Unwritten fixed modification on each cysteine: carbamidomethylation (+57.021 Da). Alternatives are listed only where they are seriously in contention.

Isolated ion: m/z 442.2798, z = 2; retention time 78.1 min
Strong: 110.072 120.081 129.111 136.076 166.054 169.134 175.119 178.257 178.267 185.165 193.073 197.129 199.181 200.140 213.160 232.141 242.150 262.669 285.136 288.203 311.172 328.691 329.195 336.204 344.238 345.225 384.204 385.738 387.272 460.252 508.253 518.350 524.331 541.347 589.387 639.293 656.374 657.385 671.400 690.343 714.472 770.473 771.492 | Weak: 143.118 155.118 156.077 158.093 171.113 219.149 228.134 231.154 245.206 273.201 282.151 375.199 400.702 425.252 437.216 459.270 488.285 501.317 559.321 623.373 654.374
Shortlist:
#1 IVFHVLR, probability 99%
Chemical formula: C43H70N12O8
Theoretical neutral mass: 882.5440 Da
Cleavages seen: 6 of 6
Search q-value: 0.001
Protein: Carbamoyltransferase protein (RHE_PD00268, Q8KIP0)
Residues: 276-282
Observed mass: 882.545 Da
Residues the ladder does not order: none
Marked peaks:
ion	m/z
immonium H	110.07
immonium F	120.08
y1-NH3	158.09
y1	175.12
a2	185.17
b2	213.16
y4 2+	262.67
y2	288.20
y5 2+	336.20
int VFH	384.20
y6 2+	385.74
y3	387.27
y4	524.33
y5-NH3	654.37
y5	671.40
y6	770.47

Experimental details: Derived from Rhizobium etli CFN 42. Sample conditions: strain: CFN42; material: free-living cells; setting: free-living culture; time: 6 h growth; medium: minimal medium with ammonium chloride and succinate. The peptides come from proteins digested with trypsin. Setup: LTQ, HCD.